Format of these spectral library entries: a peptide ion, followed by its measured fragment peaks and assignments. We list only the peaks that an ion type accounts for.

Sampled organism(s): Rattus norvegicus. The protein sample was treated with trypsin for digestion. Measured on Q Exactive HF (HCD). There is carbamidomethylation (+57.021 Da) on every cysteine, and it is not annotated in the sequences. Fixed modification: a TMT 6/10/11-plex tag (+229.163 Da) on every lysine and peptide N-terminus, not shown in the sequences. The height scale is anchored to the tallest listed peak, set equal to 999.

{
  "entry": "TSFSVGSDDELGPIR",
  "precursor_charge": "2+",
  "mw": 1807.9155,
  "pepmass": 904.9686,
  "x": [120.081,175.119,230.171,331.218,368.234,418.253,425.250,555.364,565.323,652.356,684.406,751.420,799.434,808.445,895.972,1001.507,1010.497,1058.517,1125.525,1244.618,1254.571,1367.651,1424.679,1478.709],
  "height": [144,349,999,221,132,173,165,270,124,161,511,181,376,103,567,108,241,264,336,127,215,109,115,190],
  "annotation": ["immonium F","y1","cleaved tag","b1","y3-NH3","b2","y4-NH3","y5","b3","b4","y6","b5","y7","b6","p-H2O^2","y9","b8","y10","b9","y12","b10","b11","b12","y14"]
}
Certainty: firm

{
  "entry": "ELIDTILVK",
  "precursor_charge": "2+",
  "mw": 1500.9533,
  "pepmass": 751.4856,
  "x": [102.055,230.171,359.213,376.277,444.305,472.300,475.343,588.430,700.417,742.957,743.456,801.462,917.586,1027.635],
  "height": [78,999,106,828,70,310,194,112,232,104,173,70,118,107],
  "annotation": ["immonium E","cleaved tag","b1","y1","a2","b2","y2","y3","b4","p-NH3^2","p-NH3^2 isotope","b5","y6","b7"]
}
Certainty: firm

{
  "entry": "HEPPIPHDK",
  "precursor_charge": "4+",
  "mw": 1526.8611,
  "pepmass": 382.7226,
  "x": [102.056,110.072,183.149,184.119,195.114,207.124,211.144,230.171,234.643,235.119,248.640,297.165,308.198,314.685,339.236,344.870,354.205,363.211,367.229,376.275,402.232,468.278,491.304,496.272,516.808,628.362,725.417,838.497],
  "height": [605,506,236,191,59,52,61,507,67,203,94,288,107,217,206,38,37,748,999,381,53,109,531,379,237,118,398,41],
  "annotation": ["immonium E","immonium H","internal PI-CO","b1^2","internal PP","internal PH-CO","internal PI","cleaved tag","y6^4","internal PH","b2^2","b3^2","internal PPI","y3^2","a1","y7^3","y4-H2O^2","y4^2","b1","y1","b5^2","y6^2","y2","b2","y7^2","y3","y4","y5"]
}
Certainty: firm

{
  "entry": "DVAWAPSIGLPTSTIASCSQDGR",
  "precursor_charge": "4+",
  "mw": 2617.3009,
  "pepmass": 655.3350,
  "x": [133.044,159.092,175.119,230.171,232.141,355.197,468.284,515.303,562.258,673.389,701.383,722.286,772.420,809.322,880.361,938.489,993.447,1379.625],
  "height": [147,166,338,213,306,163,166,476,222,102,535,230,999,500,725,125,131,159],
  "annotation": ["immonium C(cam)","immonium W","y1","cleaved tag","y2","internal PSIG","internal PSIGL","b3","y5","a4","b4","y6","b5","y7","y8","b7-H2O","y9","y13"]
}
Certainty: firm